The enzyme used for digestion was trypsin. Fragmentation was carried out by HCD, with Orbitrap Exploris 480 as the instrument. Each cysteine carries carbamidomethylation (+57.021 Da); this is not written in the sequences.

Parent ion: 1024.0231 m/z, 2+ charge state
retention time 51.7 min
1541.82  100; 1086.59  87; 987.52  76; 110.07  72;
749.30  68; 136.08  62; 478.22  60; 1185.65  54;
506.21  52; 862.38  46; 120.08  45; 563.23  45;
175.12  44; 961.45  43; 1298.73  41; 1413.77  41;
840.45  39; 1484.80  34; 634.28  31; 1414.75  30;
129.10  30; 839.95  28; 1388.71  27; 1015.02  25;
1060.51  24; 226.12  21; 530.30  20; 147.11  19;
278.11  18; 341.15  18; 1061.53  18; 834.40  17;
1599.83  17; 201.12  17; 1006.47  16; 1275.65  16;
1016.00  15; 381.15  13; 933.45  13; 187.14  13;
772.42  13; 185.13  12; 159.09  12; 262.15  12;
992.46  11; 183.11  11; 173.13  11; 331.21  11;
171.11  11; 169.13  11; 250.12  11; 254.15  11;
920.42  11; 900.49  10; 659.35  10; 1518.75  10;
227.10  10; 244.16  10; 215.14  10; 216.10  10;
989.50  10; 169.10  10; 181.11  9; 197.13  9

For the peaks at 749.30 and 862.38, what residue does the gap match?
gap=113.08; residue=leucine or isoleucine (L/I); residue mass=113.08

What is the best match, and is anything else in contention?
* (-17.03)-QWAHGADLVVSQLEAQGVR	very strong

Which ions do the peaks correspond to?
110.07 [imm(H)] | 159.09 [imm(W)] | 175.12 [y1] | 216.10 [internal SQ] | 331.21 [y3] | 381.15 [internal HGAD] | 478.22 [a4] | 506.21 [b4] | 530.30 [y5] | 563.23 [b5] | 634.28 [b6] | 659.35 [y6] | 749.30 [b7] | 772.42 [y7] | 839.95 [y16^2] | 862.38 [b8] | 900.49 [y8] | 933.45 [a9] | 961.45 [b9] | 987.52 [y9] | 1015.02 [prec-H2O^2] | 1060.51 [b10] | 1086.59 [y10] | 1185.65 [y11] | 1298.73 [y12] | 1388.71 [b13] | 1413.77 [y13] | 1484.80 [y14] | 1541.82 [y15]

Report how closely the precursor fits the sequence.
The calculated value is m/z 1024.0214, and the resulting error is +1.6 ppm.